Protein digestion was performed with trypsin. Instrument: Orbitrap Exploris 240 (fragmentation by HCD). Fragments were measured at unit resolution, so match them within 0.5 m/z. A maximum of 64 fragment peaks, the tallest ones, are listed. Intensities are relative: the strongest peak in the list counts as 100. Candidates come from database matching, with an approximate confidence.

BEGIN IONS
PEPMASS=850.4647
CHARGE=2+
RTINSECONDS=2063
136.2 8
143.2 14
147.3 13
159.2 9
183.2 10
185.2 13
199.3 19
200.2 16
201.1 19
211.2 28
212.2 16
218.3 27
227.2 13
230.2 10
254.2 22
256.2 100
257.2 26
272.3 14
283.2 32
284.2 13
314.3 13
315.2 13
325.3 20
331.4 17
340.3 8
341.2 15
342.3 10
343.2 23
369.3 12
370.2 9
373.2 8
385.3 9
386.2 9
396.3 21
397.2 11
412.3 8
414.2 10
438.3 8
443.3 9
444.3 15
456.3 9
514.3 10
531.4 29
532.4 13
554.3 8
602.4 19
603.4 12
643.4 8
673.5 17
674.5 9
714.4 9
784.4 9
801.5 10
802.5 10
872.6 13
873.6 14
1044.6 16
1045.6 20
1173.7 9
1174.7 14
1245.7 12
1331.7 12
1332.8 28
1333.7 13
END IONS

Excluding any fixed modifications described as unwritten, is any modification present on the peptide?
No reportable modification.

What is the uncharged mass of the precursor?
From (m/z − 1.00728) × 2 we get 1698.915 Da.

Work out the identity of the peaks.
m/z 143.2: b2
m/z 147.3: y1
m/z 201.1: y2-NH3
m/z 218.3: y2
m/z 256.2: b3
m/z 314.3: y3-NH3
m/z 331.4: y3
m/z 341.2: a4
m/z 369.3: b4
m/z 438.3: b5-H2O
m/z 444.3: y4
m/z 456.3: b5
m/z 531.4: y5
m/z 532.4: y5 iso1
m/z 602.4: y6
m/z 673.5: y7
m/z 674.5: y7 iso1
m/z 801.5: y8
m/z 872.6: y9
m/z 1044.6: y11
m/z 1173.7: y12
m/z 1331.7: y14

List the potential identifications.
- AAIISAEGDAQAASLIAK (firm, 99%)

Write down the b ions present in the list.
b2, b3, b4 and b5.

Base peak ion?
The ion b3 accounts for m/z 256.2: the first 3 residues (AAI), charge 1+.